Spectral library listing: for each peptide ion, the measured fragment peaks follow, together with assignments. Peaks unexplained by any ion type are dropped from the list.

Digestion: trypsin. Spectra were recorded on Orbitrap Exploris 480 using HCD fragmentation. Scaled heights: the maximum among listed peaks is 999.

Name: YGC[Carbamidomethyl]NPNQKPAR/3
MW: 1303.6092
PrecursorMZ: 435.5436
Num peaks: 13
112.086 76 imm. R-NH3
133.043 136 imm. C(cam)
136.076 999 imm. Y
158.093 76 y1-NH3
175.119 531 y1
343.208 216 y3
397.218 53 y7-NH3(2+)
405.734 188 y7(2+)
471.304 65 y4
571.274 68 y10(2+)
713.401 59 y6
810.454 182 y7
924.498 57 y8
ID confidence: 0.99

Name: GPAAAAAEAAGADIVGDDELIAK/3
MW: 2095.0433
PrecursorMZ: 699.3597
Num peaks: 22
129.101 674 y1-H2O
130.086 162 y1-NH3
147.112 295 y1
155.080 156 b2
200.103 130 internal AAG
200.138 247 y2-H2O
201.122 445 y2-NH3
218.149 250 y2
226.118 188 b3
244.091 210 internal GAD
331.233 167 y3
357.174 132 internal GADI
439.227 172 b6
510.262 170 b7
639.308 187 b8
710.346 293 b9
781.378 285 b10
803.409 189 y7
838.395 226 b11
860.430 999 y8
959.497 542 y9
1024.461 515 b13
ID confidence: 0.99

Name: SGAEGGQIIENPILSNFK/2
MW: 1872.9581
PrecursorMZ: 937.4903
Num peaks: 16
120.080 911 imm. F
129.101 999 y1-H2O
145.060 209 b2
147.112 391 y1
216.096 422 b3
244.091 342 internal EGG
294.181 214 y2
495.249 426 y4
587.249 226 b7
608.339 330 y5
700.329 232 b8
818.479 570 y7
932.514 310 y8
1061.553 486 y9
1174.634 592 y10
1287.713 442 y11
ID confidence: 0.99